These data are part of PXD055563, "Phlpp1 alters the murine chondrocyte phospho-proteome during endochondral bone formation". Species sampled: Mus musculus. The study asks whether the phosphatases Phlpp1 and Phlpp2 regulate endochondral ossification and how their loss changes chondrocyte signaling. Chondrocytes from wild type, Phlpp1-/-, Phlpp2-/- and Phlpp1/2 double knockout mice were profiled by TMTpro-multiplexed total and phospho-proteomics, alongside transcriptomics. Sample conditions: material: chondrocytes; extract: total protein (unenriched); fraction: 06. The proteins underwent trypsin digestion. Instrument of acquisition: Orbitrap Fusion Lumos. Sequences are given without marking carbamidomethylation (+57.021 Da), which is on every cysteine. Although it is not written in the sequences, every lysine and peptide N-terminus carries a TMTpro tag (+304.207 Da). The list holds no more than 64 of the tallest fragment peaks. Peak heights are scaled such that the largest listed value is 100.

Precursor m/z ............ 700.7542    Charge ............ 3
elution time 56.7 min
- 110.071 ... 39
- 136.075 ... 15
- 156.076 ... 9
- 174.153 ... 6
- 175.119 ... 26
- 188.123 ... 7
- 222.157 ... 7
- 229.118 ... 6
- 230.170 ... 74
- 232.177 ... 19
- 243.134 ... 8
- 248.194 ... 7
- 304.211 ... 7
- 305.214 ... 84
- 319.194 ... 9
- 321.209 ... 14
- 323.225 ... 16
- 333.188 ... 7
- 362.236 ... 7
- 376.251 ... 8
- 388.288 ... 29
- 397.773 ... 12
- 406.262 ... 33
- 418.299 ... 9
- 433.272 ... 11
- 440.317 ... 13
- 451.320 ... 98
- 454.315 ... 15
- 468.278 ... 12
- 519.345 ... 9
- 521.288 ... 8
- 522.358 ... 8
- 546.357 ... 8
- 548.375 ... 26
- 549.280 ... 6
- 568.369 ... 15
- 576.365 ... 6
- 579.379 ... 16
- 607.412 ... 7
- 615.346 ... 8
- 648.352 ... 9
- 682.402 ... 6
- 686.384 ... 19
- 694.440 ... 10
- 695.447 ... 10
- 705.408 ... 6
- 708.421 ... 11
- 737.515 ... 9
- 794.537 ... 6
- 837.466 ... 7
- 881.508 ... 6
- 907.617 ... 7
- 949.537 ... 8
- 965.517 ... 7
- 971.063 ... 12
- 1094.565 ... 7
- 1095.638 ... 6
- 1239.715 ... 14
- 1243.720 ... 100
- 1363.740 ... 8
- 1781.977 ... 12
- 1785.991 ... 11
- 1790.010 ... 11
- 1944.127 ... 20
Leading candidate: KGIVEQEEQK
ID confidence: firm
Mods: only the fixed ones
Formula: C74[13C]21H161N17[15N]6O28
Explained intensity: 29%
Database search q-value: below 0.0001
Protein match: Splicing factor C9orf78 homolog (Q3TQI7)
Protein's organism: Mus musculus
Explained peaks:
* 305.214 = whole tag
* 397.773 = b2(2+)
* 451.320 = y1
* 454.315 = b3(2+)
* 568.369 = b5(2+)
* 579.379 = y2
* 708.421 = y3
* 737.515 = b1
* 794.537 = b2
* 837.466 = y4
* 907.617 = b3
* 965.517 = y5
* 1094.565 = y6
* 1363.740 = y9